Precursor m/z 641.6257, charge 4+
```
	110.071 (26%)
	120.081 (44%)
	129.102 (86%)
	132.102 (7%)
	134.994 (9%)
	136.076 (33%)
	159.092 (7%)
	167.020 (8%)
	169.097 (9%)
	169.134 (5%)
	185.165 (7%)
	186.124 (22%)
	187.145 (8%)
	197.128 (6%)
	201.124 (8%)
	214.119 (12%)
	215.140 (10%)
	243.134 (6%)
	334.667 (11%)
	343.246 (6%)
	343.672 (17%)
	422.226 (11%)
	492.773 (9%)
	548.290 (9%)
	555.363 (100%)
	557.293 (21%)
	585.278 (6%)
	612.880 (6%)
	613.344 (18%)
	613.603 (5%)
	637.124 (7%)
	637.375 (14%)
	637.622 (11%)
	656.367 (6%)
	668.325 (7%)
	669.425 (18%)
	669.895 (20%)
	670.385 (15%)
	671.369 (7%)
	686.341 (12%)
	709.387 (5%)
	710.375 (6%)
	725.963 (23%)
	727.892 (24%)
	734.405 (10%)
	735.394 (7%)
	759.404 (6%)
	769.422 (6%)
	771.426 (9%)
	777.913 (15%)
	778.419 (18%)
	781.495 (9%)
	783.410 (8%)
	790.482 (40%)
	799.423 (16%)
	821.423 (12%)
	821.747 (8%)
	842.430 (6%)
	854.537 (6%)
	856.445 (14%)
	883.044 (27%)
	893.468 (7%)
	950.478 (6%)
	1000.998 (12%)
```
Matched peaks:
- 132.10: y1
- 343.25: y5++
- 555.36: y9++
- 612.88: y10++
- 669.43: y11++
- 725.96: y12++
- 790.48: y13++
- 854.54: y14++
- 883.04: y15++
- 422.23: b4
- 686.34: b6
- 343.67: b6++
- 799.42: b7
- 856.45: b8
- 492.77: b9++
- 557.29: b10++
- 670.39: b12++
- 727.89: b13++
- 668.33: b6-H2O
- 334.67: b6-H2O++
- 548.29: b10-H2O++
- 771.43: a7
- 637.12: precursor-H2O++++
- 637.38: precursor-NH3++++
- 169.13: internal PV-CO
- 186.12: internal GK
- 187.15: internal TI-CO
- 197.13: internal PV
- 215.14: internal TI
- 243.13: internal EI
- 110.07: H immonium
- 136.08: Y immonium
- 637.62: precursor-NH3++++ M+1
Leading candidate: ARGHYTIGKEIIDPVLDRIRKL
Reliability: 99%
Modified residues: none
Molecular formula: C115H195N35O31
Calculated mass: 2562.4758 Da
Precursor mass error: -0.8 ppm
Backbone bonds with an ion: 11 of 21
From protein: Tubulin alpha-4A chain (TUBA4A, P68366)
Protein's organism: Homo sapiens
Precursor neutral mass: 2562.474 Da
Stretches of unproven order: A1-H4, Y5-T6, P14-D17, R18-K21

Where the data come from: Species listed for the study: Escherichia coli and Homo sapiens. Sample preparation did not include digestion with a protease. Acquisition details: instrument Orbitrap Exploris 480, fragmentation HCD.